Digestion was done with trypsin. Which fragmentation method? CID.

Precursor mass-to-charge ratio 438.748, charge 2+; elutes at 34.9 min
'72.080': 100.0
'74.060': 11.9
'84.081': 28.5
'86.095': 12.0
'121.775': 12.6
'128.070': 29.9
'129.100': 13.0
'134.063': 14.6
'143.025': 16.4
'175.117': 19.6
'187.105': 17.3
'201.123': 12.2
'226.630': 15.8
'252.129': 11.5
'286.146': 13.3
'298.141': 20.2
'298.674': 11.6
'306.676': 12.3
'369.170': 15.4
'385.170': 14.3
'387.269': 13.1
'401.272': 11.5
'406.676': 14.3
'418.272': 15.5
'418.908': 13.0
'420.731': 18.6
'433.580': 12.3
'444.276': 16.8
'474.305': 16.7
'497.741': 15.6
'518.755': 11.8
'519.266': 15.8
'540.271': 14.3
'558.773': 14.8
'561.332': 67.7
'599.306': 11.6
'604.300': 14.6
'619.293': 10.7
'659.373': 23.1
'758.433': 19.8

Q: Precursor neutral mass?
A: 875.481 Da, where the mass equals 2 times (m/z − 1.00728).

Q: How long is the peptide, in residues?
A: The peptide has 8 residues.

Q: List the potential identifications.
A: ESVSSVLR - strong, 90%

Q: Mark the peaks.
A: [(175.117, "y(1)"), (387.269, "y(3)"), (474.305, "y(4)"), (561.332, "y(5)"), (298.141, "b(3)-H2O"), (385.170, "b(4)-H2O"), (72.080, "immonium V"), (86.095, "immonium L/I")]

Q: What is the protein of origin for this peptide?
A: MFS transporter (HFX_4024, I3R909), residues 215 to 222.